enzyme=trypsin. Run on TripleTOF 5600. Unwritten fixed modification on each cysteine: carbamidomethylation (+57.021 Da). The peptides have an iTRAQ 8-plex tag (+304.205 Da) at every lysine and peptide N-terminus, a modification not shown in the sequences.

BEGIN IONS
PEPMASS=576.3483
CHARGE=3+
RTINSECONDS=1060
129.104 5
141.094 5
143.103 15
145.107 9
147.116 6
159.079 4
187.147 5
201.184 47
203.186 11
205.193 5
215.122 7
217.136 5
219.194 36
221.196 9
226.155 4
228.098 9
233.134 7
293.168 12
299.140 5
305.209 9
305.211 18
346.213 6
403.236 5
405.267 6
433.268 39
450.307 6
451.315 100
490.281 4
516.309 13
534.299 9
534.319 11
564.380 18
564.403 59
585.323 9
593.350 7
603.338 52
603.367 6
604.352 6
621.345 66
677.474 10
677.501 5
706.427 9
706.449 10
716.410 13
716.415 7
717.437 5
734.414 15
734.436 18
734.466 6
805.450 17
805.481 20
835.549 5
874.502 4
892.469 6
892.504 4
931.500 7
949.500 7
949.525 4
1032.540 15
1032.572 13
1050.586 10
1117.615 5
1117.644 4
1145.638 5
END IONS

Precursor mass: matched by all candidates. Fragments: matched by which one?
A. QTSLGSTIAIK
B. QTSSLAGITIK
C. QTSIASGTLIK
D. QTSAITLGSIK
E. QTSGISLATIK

QTSIASGTLIK, choice C. The b and y ions that match come to 6 for A, 8 for B, 12 for C, 6 for D and 5 for E.

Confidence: 0.99
Fragment assignments: 305.21 intact tag, 433.27 b1, 451.32 y1, 516.31 b2-H2O, 534.32 b2, 564.40 y2, 593.35 a3, 603.34 b3-H2O, 621.35 b3, 677.47 y3, 716.42 b4-H2O, 734.44 b4, 805.48 b5, 835.55 y5, 874.50 b6-H2O, 892.50 b6, 931.50 b7-H2O, 949.53 b7, 1032.57 b8-H2O, 1050.59 b8, 1145.64 b9-H2O